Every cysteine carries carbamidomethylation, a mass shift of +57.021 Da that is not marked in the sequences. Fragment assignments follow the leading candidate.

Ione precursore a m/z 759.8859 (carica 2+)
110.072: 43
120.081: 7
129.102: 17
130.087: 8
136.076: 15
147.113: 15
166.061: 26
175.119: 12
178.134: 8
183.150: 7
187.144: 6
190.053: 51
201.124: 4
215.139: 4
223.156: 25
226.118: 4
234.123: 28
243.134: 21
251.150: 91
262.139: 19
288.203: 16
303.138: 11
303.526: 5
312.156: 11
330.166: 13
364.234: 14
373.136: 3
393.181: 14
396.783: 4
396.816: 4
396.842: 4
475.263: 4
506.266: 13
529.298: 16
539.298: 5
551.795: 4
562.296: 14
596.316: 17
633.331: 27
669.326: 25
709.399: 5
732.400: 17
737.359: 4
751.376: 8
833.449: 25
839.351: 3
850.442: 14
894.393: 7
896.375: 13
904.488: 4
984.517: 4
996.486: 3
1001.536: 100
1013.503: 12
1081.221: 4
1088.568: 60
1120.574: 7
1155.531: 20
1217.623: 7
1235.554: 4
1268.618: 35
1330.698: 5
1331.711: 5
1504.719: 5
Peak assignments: {"y_1": 147.113, "y_2": 262.139, "y_3": 393.181, "y_4": 506.266, "y_5": 669.326, "y_10": 1155.531, "y_11": 1268.618, "b_2": 251.150, "b_3": 364.234, "b_7": 751.376, "b_8": 850.442, "b_9": 1013.503, "y_1-H2O": 129.102, "y_1-NH3": 130.087, "b_9-NH3": 996.486, "a_2": 223.156, "immonium H": 110.072, "immonium Y": 136.076}
Interpretation: LHLDNSAVYLMDK (prob. 0.99)
Modified residues: none
Monoisotopic mass: 1517.7548 Da
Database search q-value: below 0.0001
Precursor neutral mass: 1517.757 Da
Residues whose order the peaks leave open: L1-H2, D4-A7

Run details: Sampled organism(s): Schistosoma mansoni. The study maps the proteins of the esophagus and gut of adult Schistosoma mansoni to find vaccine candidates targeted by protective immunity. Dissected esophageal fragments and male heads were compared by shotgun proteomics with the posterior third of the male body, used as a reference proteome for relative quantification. Experimental condition: material: esophageal fragment; time: adult, 45 days after mouse infection. The peptides come from proteins digested with trypsin.